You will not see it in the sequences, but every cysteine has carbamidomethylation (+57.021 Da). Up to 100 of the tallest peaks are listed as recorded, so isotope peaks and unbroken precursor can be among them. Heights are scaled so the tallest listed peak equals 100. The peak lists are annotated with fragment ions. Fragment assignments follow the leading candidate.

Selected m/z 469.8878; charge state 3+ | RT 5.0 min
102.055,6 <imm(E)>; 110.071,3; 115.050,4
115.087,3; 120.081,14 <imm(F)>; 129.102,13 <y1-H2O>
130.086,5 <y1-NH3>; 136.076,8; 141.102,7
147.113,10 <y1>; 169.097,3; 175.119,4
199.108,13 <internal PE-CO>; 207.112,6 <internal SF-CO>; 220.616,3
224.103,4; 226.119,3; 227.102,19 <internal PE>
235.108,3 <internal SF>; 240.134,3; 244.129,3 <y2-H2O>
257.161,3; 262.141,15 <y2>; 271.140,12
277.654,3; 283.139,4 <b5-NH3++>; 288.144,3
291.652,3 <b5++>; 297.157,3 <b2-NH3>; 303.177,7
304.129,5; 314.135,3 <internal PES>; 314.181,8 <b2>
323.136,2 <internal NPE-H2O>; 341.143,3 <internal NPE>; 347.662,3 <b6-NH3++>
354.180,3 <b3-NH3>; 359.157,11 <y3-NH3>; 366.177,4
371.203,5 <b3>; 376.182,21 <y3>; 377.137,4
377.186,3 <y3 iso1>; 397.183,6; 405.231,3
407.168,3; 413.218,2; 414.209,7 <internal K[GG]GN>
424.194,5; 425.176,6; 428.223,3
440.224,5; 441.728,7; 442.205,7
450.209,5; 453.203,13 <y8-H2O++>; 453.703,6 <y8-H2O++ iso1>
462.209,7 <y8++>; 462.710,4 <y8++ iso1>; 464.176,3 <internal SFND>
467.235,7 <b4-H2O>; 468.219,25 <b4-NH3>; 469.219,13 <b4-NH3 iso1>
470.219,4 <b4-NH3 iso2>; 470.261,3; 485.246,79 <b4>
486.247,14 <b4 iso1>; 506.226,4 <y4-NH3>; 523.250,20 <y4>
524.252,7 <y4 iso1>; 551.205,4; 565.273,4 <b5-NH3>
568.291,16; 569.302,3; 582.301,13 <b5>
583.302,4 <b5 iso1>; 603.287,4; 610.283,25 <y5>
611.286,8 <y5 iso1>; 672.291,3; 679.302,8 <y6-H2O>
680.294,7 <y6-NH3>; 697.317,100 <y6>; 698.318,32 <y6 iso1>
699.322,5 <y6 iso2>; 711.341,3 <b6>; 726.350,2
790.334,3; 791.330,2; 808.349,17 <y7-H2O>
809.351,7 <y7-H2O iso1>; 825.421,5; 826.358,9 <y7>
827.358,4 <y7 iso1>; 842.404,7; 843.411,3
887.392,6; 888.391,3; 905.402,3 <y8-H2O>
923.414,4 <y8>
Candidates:
* AK[GG]GNPESSFNDK (confident)
Mods: a diglycine remnant of ubiquitin on K2 | Molecular formula: C58H90N18O23 | Error: -0.7 ppm | Explained intensity: 76% | Bonds covered: 10 of 11 | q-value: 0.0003 | From protein: Cytochrome P450 2D26 (Cyp2d26, Q8CIM7) | Protein positions: 285-296 | Precursor neutral mass: 1406.642 Da | Order taken from the database: A1-K2

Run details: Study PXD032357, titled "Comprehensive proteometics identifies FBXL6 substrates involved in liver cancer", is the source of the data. Species: Mus musculus. Conditions of this sample: material: liver tissue; health: tumour-adjacent tissue. Enzymatic digestion was performed using trypsin. Recorded with HCD fragmentation (instrument: Orbitrap Fusion).